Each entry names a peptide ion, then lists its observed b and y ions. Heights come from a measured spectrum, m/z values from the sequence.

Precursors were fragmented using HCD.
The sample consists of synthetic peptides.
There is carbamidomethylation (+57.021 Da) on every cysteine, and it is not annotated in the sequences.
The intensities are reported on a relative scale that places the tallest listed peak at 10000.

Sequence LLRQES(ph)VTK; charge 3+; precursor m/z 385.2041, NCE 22
147.113 , 800 [y1]
192.142 , 100 [b3^2]
227.175 , 900 [b2]
248.160 , 700 [y2]
256.171 , 200 [b4^2]
320.692 , 300 [b5^2]
347.229 , 200 [y3]
383.277 , 100 [b3]
464.218 , 7002 [y7^2]
504.250 , 100 [b8^2]
511.335 , 200 [b4]
514.227 , 300 [y4]
520.760 , 10000 [y8^2]
640.378 , 200 [b5]

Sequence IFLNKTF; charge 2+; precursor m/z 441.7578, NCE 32
166.086 , 2500 [y1]
261.160 , 10000 [b2]
267.134 , 1801 [y2]
395.229 , 9302 [y3]
488.287 , 400 [b4]
509.272 , 5200 [y4]
622.356 , 7300 [y5]
717.429 , 400 [b6]
769.424 , 5000 [y6]

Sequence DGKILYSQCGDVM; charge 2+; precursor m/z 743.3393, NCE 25
150.058 , 4099 [y1]
249.127 , 3601 [y2]
301.151 , 2200 [b3]
414.235 , 5298 [b4]
527.319 , 8901 [b5]
533.255 , 900 [b9^2]
581.206 , 2400 [y5]
619.280 , 4700 [b11^2]
668.814 , 1300 [b12^2]
690.382 , 10000 [b6]
709.264 , 1300 [y6]
777.414 , 1600 [b7]
796.296 , 2900 [y7]
905.473 , 2500 [b8]
959.360 , 2000 [y8]
1065.503 , 1300 [b9]
1072.444 , 900 [y9]
1122.525 , 1100 [b10]
1237.552 , 9702 [b11]
1336.620 , 1801 [b12]

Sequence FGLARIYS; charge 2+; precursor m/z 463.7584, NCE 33
106.050 , 600 [y1]
205.097 , 1801 [b2]
269.113 , 600 [y2]
273.163 , 300 [b5^2]
318.181 , 300 [b3]
538.298 , 900 [y4]
545.319 , 1700 [b5]
609.336 , 4700 [y5]
658.404 , 800 [b6]
722.420 , 3999 [y6]
779.441 , 10000 [y7]
821.467 , 400 [b7]

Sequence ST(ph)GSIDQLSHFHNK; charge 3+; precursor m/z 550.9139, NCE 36
147.113 , 3101 [y1]
261.156 , 7998 [y2]
269.053 , 1100 [b2]
341.675 , 1600 [y5^2]
385.191 , 1200 [y6^2]
398.215 , 7798 [y3]
441.733 , 800 [y7^2]
505.762 , 1600 [y8^2]
545.283 , 5498 [y4]
563.275 , 8101 [y9^2]
619.817 , 2200 [y10^2]
663.333 , 2300 [y11^2]
682.342 , 4500 [y5]
691.844 , 2400 [y12^2]
769.374 , 10000 [y6]
882.458 , 4600 [y7]
1125.544 , 3601 [y9]

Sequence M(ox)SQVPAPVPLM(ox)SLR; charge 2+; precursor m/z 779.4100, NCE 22
235.075 , 200 [b2]
363.133 , 1600 [b3]
462.202 , 6802 [b4]
548.813 , 500 [y10^2]
559.254 , 100 [b5]
598.347 , 200 [y11^2]
630.292 , 700 [b6]
662.376 , 200 [y12^2]
732.407 , 1801 [y6]
826.413 , 1100 [b8]
928.528 , 1300 [y8]
999.566 , 200 [y9]
1096.618 , 10000 [y10]
1195.687 , 500 [y11]

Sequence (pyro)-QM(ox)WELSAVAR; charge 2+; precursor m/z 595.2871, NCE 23
175.119 , 1200 [y1]
246.156 , 3401 [y2]
259.075 , 1899 [b2]
345.224 , 1899 [y3]
416.262 , 2700 [y4]
445.154 , 4099 [b3]
466.253 , 3799 [y8^2]
503.294 , 10000 [y5]
574.197 , 6201 [b4]
616.378 , 8301 [y6]
687.281 , 1600 [b5]
745.420 , 3201 [y7]
774.313 , 600 [b6]
931.500 , 2100 [y8]
944.418 , 500 [b8]

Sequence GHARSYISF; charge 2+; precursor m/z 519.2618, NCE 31
166.086 , 8701 [y1]
195.088 , 3899 [b2]
253.118 , 7598 [y2]
255.133 , 400 [b5^2]
266.125 , 300 [b3]
336.664 , 6299 [b6^2]
393.206 , 2700 [b7^2]
422.226 , 700 [b4]
436.722 , 2700 [b8^2]
509.258 , 600 [b5]
672.321 , 10000 [b6]
772.399 , 700 [y6]
785.405 , 6401 [b7]
843.436 , 5601 [y7]
872.437 , 3000 [b8]

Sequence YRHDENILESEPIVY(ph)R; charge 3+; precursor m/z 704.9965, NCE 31
175.119 , 800 [y1]
229.119 , 200 [b3^2]
364.181 , 3000 [y5^2]
408.175 , 3501 [b6^2]
418.149 , 600 [y2]
464.717 , 4099 [b7^2]
517.217 , 1200 [y3]
521.259 , 1801 [b8^2]
572.258 , 200 [b4]
585.781 , 2000 [b9^2]
629.297 , 600 [b10^2]
630.301 , 800 [y4]
701.300 , 200 [b5]
727.354 , 10000 [y5]
815.343 , 2000 [b6]
856.396 , 300 [y6]
928.427 , 2400 [b7]
943.428 , 2000 [y7]
1041.511 , 900 [b8]
1072.471 , 1000 [y8]
1170.554 , 800 [b9]
1185.555 , 900 [y9]
1386.628 , 800 [b11]